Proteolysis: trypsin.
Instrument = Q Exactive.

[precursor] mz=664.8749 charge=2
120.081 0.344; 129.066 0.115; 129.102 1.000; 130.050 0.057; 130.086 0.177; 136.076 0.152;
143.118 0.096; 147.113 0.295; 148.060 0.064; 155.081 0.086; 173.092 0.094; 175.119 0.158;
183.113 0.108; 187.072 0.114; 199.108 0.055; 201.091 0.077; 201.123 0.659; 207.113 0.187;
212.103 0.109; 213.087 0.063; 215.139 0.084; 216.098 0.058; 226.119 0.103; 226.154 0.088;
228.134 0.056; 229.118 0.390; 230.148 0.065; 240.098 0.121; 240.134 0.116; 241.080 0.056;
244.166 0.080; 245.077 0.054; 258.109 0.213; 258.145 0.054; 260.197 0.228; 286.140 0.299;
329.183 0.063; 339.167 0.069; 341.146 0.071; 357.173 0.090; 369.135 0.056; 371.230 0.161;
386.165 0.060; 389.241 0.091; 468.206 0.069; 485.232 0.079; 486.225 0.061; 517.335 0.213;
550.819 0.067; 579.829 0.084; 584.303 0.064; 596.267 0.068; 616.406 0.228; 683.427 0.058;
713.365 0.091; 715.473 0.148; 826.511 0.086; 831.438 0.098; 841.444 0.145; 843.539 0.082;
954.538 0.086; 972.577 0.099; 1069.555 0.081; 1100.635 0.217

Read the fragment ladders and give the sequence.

Precursor m/z = 664.8749, charge = 2+, neutral mass = 1327.735 Da.

The y series is read from the C-terminus and starts from water plus a proton (19.018):
y1 147.113: +128.095 = K
y2 260.197: +113.084 = L/I
y3 389.241: +129.044 = E
y4 517.335: +128.094 = K
y5 616.406: +99.071 = V
y6 715.473: +99.067 = V
y7 843.539: +128.066 = Q
y8 972.577: +129.038 = E
y? 1100.635: +128.058 = possibly Q, or A + G (order not shown)
Subtract the last y ion from the whole peptide (MH+): 228.11 = possibly D + L/I, or E + V, or M + P (order not shown)

b series, reading in from the N-terminus, initial value a proton (1.007):
b2 229.118: +228.111 = possibly D + L/I, or E + V, or M + P (order not shown)
b3 286.140: +57.022 = G
b4 357.173: +71.033 = A
b5 486.225: +129.052 = E
b? 1069.555: +583.330 = an unresolved gap
From the end of the b ladder to the whole peptide (MH+, less water): 241.18 = possibly K + L/I (order not shown)

Reading, N- to C-terminus: [228.111 Da]GAEQVVKELK (unresolved stretches are given as masses). Each L may be isoleucine.

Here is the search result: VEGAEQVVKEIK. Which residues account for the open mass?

VE accounts for the 228.111 gap (calc. 228.111).
The peptide's calculated mass is 1327.735 Da.

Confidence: confident
Peak assignments:
y1 +K	147.11
y2 +I	260.20
y3 +E	389.24
y4 +K	517.34
y5 +V	616.41
y6 +V	715.47
y7 +Q	843.54
y8 +E	972.58
y10 +GA	1100.64
y10^2	550.82
b2 +VE	229.12
b3 +G	286.14
b4 +A	357.17
b5 +E	486.23
b10	1069.56
y1-H2O	129.10
y1-NH3	130.09
y3-H2O	371.23
y7-NH3	826.51
b4-H2O	339.17
b5-H2O	468.21
b6-H2O	596.27
a2	201.12
a3	258.15
a4	329.18
int(GA)	129.07
int(EG)	187.07
int(QV)	228.13
int(EQ-H2O)	240.10
int(EQ)	258.11
int(GAEQ)	386.17